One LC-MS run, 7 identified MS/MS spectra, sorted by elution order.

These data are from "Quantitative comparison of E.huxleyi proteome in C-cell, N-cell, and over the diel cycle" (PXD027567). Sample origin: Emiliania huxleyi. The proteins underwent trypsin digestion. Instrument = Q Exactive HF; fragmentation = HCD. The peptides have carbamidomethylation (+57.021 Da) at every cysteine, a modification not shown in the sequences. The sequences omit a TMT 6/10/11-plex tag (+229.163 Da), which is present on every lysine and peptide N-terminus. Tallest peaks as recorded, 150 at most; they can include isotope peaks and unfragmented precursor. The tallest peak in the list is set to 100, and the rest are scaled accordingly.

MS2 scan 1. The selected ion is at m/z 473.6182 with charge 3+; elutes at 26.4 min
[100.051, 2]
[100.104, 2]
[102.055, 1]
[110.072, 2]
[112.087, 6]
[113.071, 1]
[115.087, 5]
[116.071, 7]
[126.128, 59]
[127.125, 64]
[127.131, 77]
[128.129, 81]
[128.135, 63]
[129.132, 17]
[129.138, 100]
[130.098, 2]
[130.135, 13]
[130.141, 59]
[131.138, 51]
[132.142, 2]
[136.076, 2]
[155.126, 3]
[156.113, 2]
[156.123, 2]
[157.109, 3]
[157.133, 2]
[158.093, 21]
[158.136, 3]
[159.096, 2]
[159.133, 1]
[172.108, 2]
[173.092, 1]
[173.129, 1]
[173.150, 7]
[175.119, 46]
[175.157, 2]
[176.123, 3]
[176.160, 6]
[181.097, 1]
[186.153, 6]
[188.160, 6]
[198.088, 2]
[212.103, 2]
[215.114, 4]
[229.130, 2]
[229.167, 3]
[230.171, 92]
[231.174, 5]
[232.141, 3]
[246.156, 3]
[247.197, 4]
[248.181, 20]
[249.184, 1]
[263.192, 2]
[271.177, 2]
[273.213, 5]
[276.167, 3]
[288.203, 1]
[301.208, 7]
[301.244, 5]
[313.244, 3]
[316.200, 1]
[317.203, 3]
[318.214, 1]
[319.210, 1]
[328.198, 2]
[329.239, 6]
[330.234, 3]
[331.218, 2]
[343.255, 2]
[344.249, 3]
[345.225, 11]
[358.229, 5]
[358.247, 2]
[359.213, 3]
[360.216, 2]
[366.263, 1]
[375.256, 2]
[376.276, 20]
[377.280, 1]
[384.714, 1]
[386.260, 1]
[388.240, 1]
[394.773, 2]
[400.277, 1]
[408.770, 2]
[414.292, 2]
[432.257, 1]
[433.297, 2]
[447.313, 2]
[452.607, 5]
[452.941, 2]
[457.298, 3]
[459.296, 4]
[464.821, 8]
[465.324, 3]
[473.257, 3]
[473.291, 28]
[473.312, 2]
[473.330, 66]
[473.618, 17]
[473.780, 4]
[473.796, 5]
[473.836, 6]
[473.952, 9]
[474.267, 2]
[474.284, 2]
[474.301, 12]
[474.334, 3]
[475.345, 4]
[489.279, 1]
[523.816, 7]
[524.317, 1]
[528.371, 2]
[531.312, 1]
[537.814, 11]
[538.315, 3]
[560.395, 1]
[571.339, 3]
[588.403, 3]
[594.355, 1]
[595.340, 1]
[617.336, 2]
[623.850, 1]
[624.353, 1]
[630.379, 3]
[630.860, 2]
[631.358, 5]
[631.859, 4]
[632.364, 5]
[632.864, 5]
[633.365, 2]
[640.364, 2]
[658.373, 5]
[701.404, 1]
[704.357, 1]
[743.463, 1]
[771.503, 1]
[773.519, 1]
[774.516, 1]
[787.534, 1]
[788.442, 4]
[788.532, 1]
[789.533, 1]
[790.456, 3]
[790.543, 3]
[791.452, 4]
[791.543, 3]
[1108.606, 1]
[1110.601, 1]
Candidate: QKTEELGR
Assignment confidence: very high
Not ruled out: none in contention
Annotation: 129.138 reporter ion; 230.171 cleaved tag; 128.129 reporter ion; 127.131 reporter ion; 127.125 reporter ion; 128.135 reporter ion; 130.141 reporter ion; 126.128 reporter ion; 131.138 reporter ion; 175.119 y1; 158.093 y1-NH3; 473.618 prec(3+); 129.132 reporter ion; 130.135 reporter ion; 537.814 b5(2+); 345.225 y3; 112.087 imm. R-NH3; 231.174 cleaved tag M+1; 358.229 b1; 215.114 y2-NH3; 232.141 y2; 538.315 b5(2+) M+1; 330.234 a1; 157.109 y1-H2O; 176.123 y1 M+1; 358.247 b2(2+); 408.770 b3(2+); 132.142 reporter ion M+1; 159.096 y1-NH3 M+1; 328.198 y3-NH3; 704.357 y6; 102.055 imm. E; 594.355 b6(2+); 531.312 y7(2+)

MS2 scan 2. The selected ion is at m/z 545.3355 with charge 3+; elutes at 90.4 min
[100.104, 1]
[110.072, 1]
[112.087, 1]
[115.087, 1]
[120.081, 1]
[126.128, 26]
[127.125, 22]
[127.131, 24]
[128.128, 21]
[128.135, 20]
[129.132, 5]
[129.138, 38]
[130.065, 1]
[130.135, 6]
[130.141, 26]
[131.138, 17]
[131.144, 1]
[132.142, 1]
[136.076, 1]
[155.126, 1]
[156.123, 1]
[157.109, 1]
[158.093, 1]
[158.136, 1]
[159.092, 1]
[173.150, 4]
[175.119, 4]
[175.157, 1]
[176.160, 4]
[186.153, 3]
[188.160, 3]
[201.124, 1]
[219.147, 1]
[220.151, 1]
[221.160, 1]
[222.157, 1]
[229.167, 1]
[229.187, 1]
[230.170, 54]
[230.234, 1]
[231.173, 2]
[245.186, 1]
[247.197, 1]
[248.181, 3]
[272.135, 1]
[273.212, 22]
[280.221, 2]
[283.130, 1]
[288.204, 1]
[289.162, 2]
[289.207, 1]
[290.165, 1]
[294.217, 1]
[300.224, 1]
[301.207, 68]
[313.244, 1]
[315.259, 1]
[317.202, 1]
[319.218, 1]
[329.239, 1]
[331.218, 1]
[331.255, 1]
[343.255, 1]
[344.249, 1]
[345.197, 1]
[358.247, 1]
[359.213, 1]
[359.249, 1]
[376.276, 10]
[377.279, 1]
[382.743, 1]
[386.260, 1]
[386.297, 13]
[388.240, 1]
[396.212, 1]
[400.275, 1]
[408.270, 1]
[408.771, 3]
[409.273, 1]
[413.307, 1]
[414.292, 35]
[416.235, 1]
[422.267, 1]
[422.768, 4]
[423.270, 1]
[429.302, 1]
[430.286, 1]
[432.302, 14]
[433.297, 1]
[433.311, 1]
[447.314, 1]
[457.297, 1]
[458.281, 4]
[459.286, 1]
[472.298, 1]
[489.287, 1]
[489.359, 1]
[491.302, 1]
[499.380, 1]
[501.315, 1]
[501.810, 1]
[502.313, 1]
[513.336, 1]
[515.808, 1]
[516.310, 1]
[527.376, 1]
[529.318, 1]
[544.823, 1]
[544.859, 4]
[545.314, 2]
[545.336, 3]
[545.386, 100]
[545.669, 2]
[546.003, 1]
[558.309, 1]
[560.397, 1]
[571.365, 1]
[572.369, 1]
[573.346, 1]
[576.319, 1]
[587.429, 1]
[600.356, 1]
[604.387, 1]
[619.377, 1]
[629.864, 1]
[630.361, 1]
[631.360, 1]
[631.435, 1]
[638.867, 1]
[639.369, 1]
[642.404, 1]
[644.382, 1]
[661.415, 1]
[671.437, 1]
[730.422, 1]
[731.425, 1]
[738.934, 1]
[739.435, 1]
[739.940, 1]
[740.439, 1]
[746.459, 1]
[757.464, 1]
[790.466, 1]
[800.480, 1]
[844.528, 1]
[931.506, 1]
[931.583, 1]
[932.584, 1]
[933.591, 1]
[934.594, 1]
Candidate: KQEWLDK
Assignment confidence: high
Not ruled out: none in contention
Annotation: 230.170 cleaved tag; 129.138 reporter ion; 126.128 reporter ion; 130.141 reporter ion; 127.131 reporter ion; 127.125 reporter ion; 128.128 reporter ion; 128.135 reporter ion; 131.138 reporter ion; 376.276 y1; 130.135 reporter ion; 129.132 reporter ion; 422.768 b3(2+); 545.336 prec(3+); 545.669 prec(3+) M+1; 231.173 cleaved tag M+1; 294.217 b1(2+); 604.387 y3; 491.302 y2; 629.864 b6(2+); 358.247 b2(2+); 515.808 b4(2+); 377.279 y1 M+1; 630.361 b6(2+) M+1; 131.144 reporter ion; 423.270 b3(2+) M+1; 159.092 imm. W; 790.466 y4; 844.528 b3; 132.142 reporter ion M+1; 587.429 b1; 516.310 b4(2+) M+1; 546.003 prec(3+) M+2

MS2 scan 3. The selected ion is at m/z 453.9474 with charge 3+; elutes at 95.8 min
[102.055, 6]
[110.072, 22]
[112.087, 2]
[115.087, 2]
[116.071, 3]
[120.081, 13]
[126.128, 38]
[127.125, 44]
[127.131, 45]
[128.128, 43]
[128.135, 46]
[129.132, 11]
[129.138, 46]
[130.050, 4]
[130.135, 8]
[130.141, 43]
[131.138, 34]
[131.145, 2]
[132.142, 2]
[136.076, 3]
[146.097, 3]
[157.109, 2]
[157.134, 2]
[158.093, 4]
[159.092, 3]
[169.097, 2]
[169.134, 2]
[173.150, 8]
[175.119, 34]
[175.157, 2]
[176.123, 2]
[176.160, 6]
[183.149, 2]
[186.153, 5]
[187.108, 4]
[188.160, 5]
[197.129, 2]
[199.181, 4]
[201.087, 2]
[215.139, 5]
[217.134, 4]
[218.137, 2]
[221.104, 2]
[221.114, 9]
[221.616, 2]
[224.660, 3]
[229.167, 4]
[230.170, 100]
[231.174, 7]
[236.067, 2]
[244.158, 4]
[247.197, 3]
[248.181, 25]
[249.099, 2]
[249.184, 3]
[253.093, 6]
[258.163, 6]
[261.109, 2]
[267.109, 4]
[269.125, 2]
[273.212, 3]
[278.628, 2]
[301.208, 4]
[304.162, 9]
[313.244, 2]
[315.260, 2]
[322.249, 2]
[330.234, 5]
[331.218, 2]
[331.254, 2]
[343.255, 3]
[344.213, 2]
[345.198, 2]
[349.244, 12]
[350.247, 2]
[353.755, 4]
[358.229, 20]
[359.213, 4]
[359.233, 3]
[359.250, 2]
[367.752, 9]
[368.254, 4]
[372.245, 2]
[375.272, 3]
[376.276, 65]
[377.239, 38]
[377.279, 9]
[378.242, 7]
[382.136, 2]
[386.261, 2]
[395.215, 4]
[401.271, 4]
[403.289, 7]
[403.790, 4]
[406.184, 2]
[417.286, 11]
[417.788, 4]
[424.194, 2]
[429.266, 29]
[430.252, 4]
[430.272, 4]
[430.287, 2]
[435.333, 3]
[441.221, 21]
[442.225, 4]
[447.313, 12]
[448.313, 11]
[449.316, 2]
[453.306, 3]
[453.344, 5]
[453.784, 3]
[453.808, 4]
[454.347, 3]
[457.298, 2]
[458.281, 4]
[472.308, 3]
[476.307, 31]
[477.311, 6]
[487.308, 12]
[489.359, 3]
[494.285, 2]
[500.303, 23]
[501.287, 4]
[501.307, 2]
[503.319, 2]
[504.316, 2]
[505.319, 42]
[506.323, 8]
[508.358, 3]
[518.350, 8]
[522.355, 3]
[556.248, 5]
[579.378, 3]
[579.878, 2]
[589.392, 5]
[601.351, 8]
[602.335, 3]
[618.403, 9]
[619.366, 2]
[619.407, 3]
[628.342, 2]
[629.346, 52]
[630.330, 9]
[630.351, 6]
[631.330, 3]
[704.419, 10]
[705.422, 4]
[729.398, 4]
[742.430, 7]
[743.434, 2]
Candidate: QAAELIEK
Assignment confidence: very high
Not ruled out: none in contention
Annotation: 230.170 cleaved tag; 376.276 y1; 629.346 b4; 128.135 reporter ion; 129.138 reporter ion; 127.131 reporter ion; 127.125 reporter ion; 128.128 reporter ion; 130.141 reporter ion; 505.319 y2; 126.128 reporter ion; 131.138 reporter ion; 429.266 b2; 500.303 b3; 358.229 b1; 487.308 y2-H2O; 129.132 reporter ion; 377.279 y1 M+1; 618.403 y3; 130.135 reporter ion; 601.351 a4; 506.323 y2 M+1; 742.430 b5; 231.174 cleaved tag M+1; 630.351 b4 M+1; 102.055 imm. E; 330.234 a1; 401.271 a2; 244.158 y2-H2O(2+); 430.272 b2 M+1; 472.308 a3; 619.407 y3 M+1; 359.233 b1 M+1; 501.307 b3 M+1; 743.434 b5 M+1; 131.145 reporter ion; 359.250 y1-NH3; 132.142 reporter ion M+1

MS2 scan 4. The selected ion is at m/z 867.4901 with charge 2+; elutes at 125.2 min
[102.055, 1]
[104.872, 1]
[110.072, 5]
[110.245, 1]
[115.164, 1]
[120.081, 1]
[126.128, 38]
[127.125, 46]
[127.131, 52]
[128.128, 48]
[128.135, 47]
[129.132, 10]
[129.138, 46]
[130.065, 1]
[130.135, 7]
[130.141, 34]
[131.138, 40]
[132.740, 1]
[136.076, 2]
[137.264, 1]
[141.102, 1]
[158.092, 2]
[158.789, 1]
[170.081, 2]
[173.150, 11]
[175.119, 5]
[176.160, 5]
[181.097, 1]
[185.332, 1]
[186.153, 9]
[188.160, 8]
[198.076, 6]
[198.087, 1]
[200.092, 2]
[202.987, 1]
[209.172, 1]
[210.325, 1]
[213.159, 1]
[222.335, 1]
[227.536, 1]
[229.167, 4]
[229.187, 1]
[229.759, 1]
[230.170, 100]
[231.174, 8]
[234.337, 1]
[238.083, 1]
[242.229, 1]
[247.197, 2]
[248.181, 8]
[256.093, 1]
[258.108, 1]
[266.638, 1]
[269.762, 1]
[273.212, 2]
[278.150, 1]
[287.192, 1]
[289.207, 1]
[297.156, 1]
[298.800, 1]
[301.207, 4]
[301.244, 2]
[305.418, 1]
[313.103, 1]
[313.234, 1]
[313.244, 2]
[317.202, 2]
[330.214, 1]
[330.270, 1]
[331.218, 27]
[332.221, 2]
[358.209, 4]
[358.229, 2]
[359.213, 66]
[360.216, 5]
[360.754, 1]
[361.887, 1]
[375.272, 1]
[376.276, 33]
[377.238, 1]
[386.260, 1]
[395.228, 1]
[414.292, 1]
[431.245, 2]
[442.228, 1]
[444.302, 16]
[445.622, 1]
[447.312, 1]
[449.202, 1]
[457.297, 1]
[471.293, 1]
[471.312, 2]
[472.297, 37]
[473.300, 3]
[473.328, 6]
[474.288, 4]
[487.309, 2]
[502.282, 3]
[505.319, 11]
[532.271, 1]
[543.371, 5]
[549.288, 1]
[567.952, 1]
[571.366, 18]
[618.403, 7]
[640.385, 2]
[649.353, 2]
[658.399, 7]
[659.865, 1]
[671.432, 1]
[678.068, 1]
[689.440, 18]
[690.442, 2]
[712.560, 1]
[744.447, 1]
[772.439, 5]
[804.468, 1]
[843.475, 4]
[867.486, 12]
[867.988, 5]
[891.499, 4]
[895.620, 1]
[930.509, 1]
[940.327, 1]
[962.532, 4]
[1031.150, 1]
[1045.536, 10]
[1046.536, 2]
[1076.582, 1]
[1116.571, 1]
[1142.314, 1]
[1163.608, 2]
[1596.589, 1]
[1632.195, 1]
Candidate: EIVSNASDALEK
Assignment confidence: very high
Not ruled out: none in contention
Annotation: 230.170 cleaved tag; 359.213 b1; 127.131 reporter ion; 128.128 reporter ion; 128.135 reporter ion; 129.138 reporter ion; 127.125 reporter ion; 131.138 reporter ion; 126.128 reporter ion; 472.297 b2; 130.141 reporter ion; 376.276 y1; 331.218 a1; 689.440 y4; 571.366 b3; 444.302 a2; 867.486 prec(2+); 505.319 y2; 1045.536 b8; 129.132 reporter ion; 231.174 cleaved tag M+1; 130.135 reporter ion; 658.399 b4; 618.403 y3; 867.988 prec(2+) M+1; 360.216 b1 M+1; 772.439 b5; 543.371 a3; 962.532 y7; 891.499 y6; 843.475 b6; 473.300 b2 M+1; 690.442 y4 M+1; 1046.536 b8 M+1; 640.385 b4-H2O; 332.221 a1 M+1; 1163.608 y9; 487.309 y2-H2O; 804.468 y5; 1116.571 b9; 930.509 b7; 1076.582 y8; 744.447 a5; 213.159 internal IV; 671.432 y4-H2O; 102.055 imm. E

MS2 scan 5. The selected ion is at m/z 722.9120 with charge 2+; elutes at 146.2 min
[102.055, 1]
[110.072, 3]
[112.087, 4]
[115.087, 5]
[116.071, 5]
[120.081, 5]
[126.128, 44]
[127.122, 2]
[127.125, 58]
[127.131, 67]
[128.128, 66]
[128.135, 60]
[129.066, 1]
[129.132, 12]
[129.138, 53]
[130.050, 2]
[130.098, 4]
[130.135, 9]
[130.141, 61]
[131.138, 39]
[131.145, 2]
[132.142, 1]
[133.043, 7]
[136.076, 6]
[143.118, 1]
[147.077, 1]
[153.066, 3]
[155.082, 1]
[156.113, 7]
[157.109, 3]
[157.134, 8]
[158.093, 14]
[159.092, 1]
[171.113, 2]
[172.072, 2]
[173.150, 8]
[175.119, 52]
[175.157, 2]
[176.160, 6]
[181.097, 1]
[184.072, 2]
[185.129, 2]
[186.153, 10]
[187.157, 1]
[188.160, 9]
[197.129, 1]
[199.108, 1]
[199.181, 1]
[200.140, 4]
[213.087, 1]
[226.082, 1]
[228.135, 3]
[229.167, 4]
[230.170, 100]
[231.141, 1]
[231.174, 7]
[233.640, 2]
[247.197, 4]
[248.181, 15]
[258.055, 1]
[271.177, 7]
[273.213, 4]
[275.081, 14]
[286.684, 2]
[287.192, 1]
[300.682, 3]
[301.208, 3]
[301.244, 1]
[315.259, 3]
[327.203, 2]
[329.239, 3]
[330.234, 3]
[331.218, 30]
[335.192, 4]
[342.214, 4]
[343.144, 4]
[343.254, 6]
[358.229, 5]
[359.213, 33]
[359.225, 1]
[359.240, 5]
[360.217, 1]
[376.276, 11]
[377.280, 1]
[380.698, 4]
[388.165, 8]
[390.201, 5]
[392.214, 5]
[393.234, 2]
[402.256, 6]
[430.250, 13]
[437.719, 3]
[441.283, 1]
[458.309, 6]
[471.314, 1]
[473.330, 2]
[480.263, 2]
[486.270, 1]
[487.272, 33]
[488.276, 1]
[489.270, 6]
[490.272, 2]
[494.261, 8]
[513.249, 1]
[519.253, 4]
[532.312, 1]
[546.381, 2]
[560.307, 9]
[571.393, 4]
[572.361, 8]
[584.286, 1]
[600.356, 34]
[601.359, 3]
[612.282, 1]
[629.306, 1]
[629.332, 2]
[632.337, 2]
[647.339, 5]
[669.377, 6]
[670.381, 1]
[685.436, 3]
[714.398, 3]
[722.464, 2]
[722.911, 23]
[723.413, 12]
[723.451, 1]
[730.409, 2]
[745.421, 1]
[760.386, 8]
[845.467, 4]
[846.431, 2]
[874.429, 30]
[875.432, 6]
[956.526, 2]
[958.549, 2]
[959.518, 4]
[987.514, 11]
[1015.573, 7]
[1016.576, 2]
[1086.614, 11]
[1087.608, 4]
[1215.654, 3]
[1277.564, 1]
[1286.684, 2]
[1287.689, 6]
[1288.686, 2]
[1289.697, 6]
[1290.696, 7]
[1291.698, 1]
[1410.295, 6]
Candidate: EAGICNIVALR
Assignment confidence: very high
Not ruled out: none in contention
Annotation: 230.170 cleaved tag; 127.131 reporter ion; 128.128 reporter ion; 130.141 reporter ion; 128.135 reporter ion; 127.125 reporter ion; 129.138 reporter ion; 175.119 y1; 126.128 reporter ion; 131.138 reporter ion; 600.356 b4; 487.272 b3; 359.213 b1; 874.429 b6; 331.218 a1; 722.911 prec(2+); 275.081 internal CN; 158.093 y1-NH3; 430.250 b2; 723.413 prec(2+) M+1; 129.132 reporter ion; 987.514 b7; 1086.614 y10; 130.135 reporter ion; 388.165 internal ICN; 572.361 a4; 157.134 internal AL-CO; 760.386 b5; 271.177 y2-NH3; 1015.573 y9; 231.174 cleaved tag M+1; 133.043 imm. C(cam); 875.432 b6 M+1; 402.256 a2; 458.309 y4; 359.240 y3; 112.087 imm. R-NH3; 959.518 a7; 1087.608 y10 M+1; 845.467 y7; 571.393 y5; 200.140 internal NI-CO; 342.214 y3-NH3; 685.436 y6; 157.109 y1-H2O; 714.398 prec-NH3(2+); 228.135 internal NI; 601.359 b4 M+1; 185.129 internal AL; 1016.576 y9 M+1; 171.113 internal GI; 127.122 reporter ion; 131.145 reporter ion; 327.203 internal NIV; 846.431 a6; 958.549 y8; 488.276 b3 M+1; 441.283 y4-NH3; 360.217 b1 M+1; 143.118 internal GI-CO; 129.066 internal AG; 132.142 reporter ion M+1; 102.055 imm. E

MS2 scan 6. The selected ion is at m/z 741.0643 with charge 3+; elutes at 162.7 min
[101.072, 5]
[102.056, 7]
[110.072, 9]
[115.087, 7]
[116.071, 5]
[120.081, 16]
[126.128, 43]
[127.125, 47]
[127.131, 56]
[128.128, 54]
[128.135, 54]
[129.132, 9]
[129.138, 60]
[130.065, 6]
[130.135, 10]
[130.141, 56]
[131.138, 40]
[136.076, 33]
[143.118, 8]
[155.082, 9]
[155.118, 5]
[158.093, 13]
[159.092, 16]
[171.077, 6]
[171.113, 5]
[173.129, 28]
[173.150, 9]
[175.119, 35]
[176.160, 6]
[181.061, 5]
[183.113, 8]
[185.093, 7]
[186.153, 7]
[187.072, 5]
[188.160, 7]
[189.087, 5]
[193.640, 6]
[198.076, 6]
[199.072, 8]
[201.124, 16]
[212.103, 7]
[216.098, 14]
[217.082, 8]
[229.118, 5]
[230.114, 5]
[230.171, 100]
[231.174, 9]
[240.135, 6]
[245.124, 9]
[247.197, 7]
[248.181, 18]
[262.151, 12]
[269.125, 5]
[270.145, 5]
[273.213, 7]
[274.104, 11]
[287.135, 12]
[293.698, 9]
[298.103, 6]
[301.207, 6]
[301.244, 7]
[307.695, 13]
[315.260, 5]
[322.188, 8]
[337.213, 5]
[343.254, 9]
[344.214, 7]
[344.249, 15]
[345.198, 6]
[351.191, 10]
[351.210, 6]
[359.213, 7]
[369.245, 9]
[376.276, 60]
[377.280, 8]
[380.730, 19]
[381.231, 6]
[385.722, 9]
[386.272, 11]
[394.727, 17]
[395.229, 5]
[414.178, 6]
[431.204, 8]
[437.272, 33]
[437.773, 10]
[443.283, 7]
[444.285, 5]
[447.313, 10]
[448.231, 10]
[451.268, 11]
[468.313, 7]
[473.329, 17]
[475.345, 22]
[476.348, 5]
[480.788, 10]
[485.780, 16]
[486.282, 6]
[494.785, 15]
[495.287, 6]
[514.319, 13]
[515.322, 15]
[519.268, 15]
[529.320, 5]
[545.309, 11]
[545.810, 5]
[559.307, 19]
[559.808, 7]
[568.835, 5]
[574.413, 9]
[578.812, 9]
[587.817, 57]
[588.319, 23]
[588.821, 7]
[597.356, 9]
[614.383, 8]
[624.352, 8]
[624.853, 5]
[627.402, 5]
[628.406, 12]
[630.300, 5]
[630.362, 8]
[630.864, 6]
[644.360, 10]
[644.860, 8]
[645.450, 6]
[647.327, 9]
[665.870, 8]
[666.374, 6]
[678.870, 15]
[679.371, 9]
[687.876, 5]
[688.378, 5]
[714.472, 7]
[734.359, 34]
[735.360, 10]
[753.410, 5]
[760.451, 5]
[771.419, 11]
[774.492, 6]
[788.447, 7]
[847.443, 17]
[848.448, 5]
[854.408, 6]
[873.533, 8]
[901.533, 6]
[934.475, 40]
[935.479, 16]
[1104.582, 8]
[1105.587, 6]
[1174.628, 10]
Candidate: RVESSLSEGLSLSQAWSR
Assignment confidence: very high
Not ruled out: none in contention
Annotation: 230.171 cleaved tag; 129.138 reporter ion; 587.817 b9(2+); 130.141 reporter ion; 127.131 reporter ion; 128.128 reporter ion; 128.135 reporter ion; 127.125 reporter ion; 126.128 reporter ion; 131.138 reporter ion; 934.475 y8; 175.119 y1; 734.359 y6; 588.319 b9(2+) M+1; 559.307 b8(2+); 847.443 y7; 394.727 b5(2+); 935.479 y8 M+1; 485.780 b7-H2O(2+); 159.092 imm. W; 494.785 b7(2+); 519.268 y4; 678.870 b11-H2O(2+); 158.093 y1-NH3; 307.695 b3(2+); 287.135 internal SQA; 262.151 y2; 386.272 b1; 451.268 b6(2+); 274.104 internal SEG; 771.419 b5-NH3; 130.135 reporter ion; 735.360 y6 M+1; 644.360 b10(2+); 448.231 y3; 1174.628 b9; 597.356 b3-NH3; 245.124 y2-NH3; 578.812 b9-H2O(2+); 231.174 cleaved tag M+1; 385.722 b5-H2O(2+); 679.371 b11-H2O(2+) M+1; 647.327 y5; 129.132 reporter ion; 1104.582 y10; 614.383 b3; 873.533 a6; 644.860 b10(2+) M+1; 431.204 y3-NH3; 102.056 imm. E; 559.808 b8(2+) M+1; 588.821 b9(2+) M+2; 468.313 b2-NH3; 788.447 b5; 486.282 b7-H2O(2+) M+1; 193.640 b1(2+); 901.533 b6; 1105.587 y10 M+1; 495.287 b7(2+) M+1; 351.210 b4(2+); 687.876 b11(2+); 101.072 imm. Q; 630.300 y5-NH3; 760.451 a5; 395.229 b5(2+) M+1; 848.448 y7 M+1; 688.378 b11(2+) M+1; 269.125 internal SQA-H2O

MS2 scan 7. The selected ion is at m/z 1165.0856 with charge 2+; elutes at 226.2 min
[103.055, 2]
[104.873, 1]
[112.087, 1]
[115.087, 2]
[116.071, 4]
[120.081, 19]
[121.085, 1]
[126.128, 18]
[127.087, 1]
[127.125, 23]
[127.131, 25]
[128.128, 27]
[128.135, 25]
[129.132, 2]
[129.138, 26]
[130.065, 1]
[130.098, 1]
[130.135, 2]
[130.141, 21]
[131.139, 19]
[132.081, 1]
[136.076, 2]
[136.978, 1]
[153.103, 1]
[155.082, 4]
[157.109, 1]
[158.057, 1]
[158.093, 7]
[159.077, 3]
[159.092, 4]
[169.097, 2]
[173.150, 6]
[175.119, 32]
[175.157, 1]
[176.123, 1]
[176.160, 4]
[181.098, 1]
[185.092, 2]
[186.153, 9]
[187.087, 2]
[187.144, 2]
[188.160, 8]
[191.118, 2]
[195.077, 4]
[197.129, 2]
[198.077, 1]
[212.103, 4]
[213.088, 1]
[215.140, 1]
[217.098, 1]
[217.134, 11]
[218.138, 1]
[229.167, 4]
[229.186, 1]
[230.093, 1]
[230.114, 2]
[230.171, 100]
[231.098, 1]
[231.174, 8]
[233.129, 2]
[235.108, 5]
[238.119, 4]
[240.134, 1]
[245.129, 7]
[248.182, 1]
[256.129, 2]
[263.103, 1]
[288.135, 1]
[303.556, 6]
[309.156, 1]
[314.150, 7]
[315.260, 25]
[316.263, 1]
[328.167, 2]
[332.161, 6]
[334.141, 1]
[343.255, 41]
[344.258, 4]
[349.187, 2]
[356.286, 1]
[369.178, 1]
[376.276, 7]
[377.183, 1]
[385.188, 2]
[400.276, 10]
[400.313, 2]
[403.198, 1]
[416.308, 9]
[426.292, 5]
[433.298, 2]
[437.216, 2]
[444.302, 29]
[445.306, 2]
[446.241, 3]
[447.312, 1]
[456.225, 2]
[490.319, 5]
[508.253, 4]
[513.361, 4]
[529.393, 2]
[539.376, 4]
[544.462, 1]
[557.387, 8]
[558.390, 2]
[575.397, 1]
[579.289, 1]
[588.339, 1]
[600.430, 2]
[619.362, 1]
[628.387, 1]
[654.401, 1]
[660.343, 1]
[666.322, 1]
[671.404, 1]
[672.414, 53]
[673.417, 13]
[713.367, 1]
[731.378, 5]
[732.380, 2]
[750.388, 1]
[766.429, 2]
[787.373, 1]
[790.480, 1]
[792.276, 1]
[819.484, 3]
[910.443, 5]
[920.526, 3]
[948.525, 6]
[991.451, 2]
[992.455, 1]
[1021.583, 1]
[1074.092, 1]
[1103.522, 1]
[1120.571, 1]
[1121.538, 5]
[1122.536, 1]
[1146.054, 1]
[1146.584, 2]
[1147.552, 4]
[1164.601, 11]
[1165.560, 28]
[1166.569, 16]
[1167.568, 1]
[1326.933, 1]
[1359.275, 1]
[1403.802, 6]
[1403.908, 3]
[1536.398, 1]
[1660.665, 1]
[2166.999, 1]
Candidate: LTLDFETDPGTPFSAAFDR
Assignment confidence: very high
Not ruled out: none in contention
Annotation: 230.171 cleaved tag; 672.414 b4; 343.255 b1; 175.119 y1; 444.302 b2; 128.128 reporter ion; 129.138 reporter ion; 127.131 reporter ion; 315.260 a1; 128.135 reporter ion; 127.125 reporter ion; 130.141 reporter ion; 120.081 imm. F; 131.139 reporter ion; 126.128 reporter ion; 673.417 b4 M+1; 217.134 internal PF-CO; 416.308 a2; 557.387 b3; 231.174 cleaved tag M+1; 158.093 y1-NH3; 314.150 internal PFS-H2O; 245.129 internal PF; 332.161 internal PFS; 948.525 b6; 235.108 internal FS; 910.443 y8; 426.292 b2-H2O; 1147.552 y11-H2O; 212.103 internal SAA-H2O; 344.258 b1 M+1; 508.253 y4; 539.376 b3-H2O; 238.119 internal PGT-H2O; 155.082 internal PG; 159.077 internal GT; 819.484 b5; 920.526 a6; 445.306 b2 M+1; 529.393 a3; 256.129 internal PGT; 1146.584 b8-H2O; 230.114 internal SAA; 129.132 reporter ion; 187.144 internal TL-CO; 197.129 internal TL-H2O; 130.135 reporter ion; 558.390 b3 M+1; 437.216 y3; 185.092 internal DP-CO; 666.322 y6; 316.263 a1 M+1; 263.103 internal DF; 579.289 y5; 218.138 internal PF-CO M+1; 213.088 internal DP; 217.098 internal FS-H2O; 231.098 internal ET; 121.085 imm. F M+1; 334.141 internal AFD; 654.401 b4-H2O; 377.183 internal FSAA; 112.087 imm. R-NH3; 157.109 y1-H2O; 127.087 internal PG-CO; 403.198 internal GTPF; 176.123 y1 M+1; 215.140 internal TL